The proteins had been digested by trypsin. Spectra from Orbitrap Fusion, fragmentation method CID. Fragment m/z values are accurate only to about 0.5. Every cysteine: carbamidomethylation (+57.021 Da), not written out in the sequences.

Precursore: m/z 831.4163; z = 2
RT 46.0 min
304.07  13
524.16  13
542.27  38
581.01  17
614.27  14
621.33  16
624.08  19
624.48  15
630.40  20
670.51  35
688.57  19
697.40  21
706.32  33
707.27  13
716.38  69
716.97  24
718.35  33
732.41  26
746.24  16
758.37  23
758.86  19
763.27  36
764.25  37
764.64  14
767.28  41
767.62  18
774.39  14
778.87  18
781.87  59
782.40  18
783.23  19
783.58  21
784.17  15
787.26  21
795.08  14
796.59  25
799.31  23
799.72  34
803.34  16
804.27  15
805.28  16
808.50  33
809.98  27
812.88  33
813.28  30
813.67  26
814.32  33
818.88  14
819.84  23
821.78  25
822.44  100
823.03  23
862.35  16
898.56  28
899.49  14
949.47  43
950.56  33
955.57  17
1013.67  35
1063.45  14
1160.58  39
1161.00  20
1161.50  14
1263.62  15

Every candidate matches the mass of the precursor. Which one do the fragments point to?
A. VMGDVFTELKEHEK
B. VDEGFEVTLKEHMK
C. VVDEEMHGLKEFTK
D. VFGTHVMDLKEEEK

Pick A, VMGDVFTELKEHEK. Ion matches (b and y): 10 for A, 3 for B, 5 for C and 4 for D.

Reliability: secure, 99%
Ion assignments:
ion	m/z
y4	542.27
y9^2+	581.01
a6	621.33
y10^2+	630.40
y5	670.51
y12^2+	716.38
b7-H2O	732.41
y13^2+	781.87
y6	783.58
precursor-H2O^2+	822.44
y8	1013.67
y9	1160.58